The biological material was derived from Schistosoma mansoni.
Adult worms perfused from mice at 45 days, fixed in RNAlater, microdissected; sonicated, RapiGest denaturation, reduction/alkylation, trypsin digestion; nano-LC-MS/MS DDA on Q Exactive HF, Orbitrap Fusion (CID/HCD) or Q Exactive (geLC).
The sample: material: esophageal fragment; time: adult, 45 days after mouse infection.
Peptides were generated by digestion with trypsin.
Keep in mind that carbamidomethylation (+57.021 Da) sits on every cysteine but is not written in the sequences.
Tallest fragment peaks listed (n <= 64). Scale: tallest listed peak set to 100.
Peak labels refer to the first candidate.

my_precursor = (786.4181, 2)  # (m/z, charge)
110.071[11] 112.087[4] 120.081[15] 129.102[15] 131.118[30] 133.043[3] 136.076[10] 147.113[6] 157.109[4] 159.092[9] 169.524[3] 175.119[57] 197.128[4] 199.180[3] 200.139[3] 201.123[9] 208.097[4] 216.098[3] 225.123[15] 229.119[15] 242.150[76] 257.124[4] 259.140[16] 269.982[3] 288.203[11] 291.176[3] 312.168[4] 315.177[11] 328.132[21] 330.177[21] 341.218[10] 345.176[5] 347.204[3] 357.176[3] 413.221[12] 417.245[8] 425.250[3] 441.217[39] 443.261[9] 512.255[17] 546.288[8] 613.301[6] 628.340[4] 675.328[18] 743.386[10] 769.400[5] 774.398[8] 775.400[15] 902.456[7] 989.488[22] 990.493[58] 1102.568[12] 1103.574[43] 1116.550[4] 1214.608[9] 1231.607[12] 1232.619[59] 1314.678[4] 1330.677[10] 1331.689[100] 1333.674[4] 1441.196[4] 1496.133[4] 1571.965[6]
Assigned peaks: 175.119 (y1 +R); 288.203 (y2 +I); 417.245 (y3 +E); 546.288 (y4 +E); 675.328 (y5 +E); 774.398 (y6 +V); 902.456 (y7 +Q); 989.488 (y8 +S); 1102.568 (y9 +L); 1231.607 (y10 +E); 1330.677 (y11 +V); 242.150 (b2 +LQ); 341.218 (b3 +V); 157.109 (y1-H2O); 225.123 (b2-NH3); 357.176 (int. QVE); 112.087 (imm(R-NH3))
Putative peptide: LQVELSQVEEEIR, 99%
Mods: none; Elemental formula: C67H114N18O25; Monoisotopic mass: 1570.8203 Da